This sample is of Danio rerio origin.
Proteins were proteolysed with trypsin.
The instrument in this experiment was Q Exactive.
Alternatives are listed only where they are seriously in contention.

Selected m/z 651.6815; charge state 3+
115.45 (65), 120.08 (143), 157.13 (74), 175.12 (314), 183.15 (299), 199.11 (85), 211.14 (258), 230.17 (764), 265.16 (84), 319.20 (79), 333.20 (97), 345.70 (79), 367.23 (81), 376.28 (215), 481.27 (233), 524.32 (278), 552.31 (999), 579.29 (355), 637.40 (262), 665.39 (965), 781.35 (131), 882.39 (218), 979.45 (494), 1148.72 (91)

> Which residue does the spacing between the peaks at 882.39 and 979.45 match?
Here the gap is 97.06, a match for proline (P) with its residue mass of 97.05.

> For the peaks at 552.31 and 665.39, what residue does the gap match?
Gap of 113.08 observed, consistent with residue mass 113.08 for leucine or isoleucine (L/I).

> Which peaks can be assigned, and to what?
120.08 → immonium F
175.12 → y1
183.15 → internal IP-CO
199.11 → internal PT
211.14 → internal IP
230.17 → tag ion
333.20 → b5++
367.23 → b1
481.27 → b3
524.32 → a4
552.31 → b4
579.29 → y4
637.40 → a5
665.39 → b5
781.35 → y6
882.39 → y7
979.45 → y8

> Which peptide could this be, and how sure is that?
[+229.1629]-HGGAIPIVPTSDFQER 99%